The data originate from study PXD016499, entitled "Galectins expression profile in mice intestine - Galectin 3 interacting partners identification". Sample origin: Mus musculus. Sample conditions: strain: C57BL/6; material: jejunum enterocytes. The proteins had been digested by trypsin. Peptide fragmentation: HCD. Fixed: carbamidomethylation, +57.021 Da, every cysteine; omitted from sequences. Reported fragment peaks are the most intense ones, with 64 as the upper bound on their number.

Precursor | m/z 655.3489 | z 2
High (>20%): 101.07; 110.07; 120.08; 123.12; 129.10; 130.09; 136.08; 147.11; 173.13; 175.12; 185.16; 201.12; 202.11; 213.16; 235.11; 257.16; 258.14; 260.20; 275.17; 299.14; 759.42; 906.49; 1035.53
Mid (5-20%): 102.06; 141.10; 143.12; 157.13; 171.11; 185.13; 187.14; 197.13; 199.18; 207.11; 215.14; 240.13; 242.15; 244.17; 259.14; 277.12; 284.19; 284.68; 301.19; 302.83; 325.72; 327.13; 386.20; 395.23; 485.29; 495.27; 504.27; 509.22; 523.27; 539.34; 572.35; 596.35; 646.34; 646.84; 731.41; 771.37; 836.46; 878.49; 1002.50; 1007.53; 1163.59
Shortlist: {"[Acetyl]-RNIIGYFEQK": 0.50}
Observed mass: 1308.683 Da
Fragment matches:
immonium Q	101.07
immonium E	102.06
immonium F	120.08
y1-H2O	129.10
y1-NH3	130.09
immonium Y	136.08
y1	147.11
y2-H2O	257.16
y2-NH3	258.14
y2	275.17
y3-H2O	386.20
b4	539.34
b5	596.35
prec-H2O^2+	646.34
prec-NH3^2+	646.84
b6	759.42
y6	771.37
a7	878.49
b7	906.49
a8	1007.53
b8	1035.53
b9	1163.59